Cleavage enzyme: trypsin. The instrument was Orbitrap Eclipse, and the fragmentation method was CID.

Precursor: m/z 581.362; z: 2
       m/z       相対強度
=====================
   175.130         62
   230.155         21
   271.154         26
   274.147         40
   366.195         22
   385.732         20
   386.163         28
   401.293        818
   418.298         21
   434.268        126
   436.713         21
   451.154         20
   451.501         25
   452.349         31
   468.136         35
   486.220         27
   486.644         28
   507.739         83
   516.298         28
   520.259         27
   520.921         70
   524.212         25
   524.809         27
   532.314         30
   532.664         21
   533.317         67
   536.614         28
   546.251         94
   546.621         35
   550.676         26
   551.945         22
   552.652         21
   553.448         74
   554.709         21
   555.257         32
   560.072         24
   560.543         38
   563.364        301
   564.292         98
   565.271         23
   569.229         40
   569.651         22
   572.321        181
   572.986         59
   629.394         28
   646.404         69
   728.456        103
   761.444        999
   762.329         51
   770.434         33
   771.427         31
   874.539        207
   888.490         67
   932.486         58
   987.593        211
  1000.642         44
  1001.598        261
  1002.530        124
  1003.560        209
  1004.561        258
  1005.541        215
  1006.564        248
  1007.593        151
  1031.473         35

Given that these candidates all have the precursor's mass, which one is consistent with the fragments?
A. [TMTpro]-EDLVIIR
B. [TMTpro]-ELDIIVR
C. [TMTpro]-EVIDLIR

Chosen: C ([TMTpro]-EVIDLIR). Ion matches (b and y): 6 for A, 3 for B and 10 for C.

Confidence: 98%
Assigned peaks: y3 at 401.293; b1 at 434.268; y4 at 516.298; b2 at 533.317; y5 at 629.394; b3 at 646.404; y6 at 728.456; b4 at 761.444; b5 at 874.539; b6 at 987.593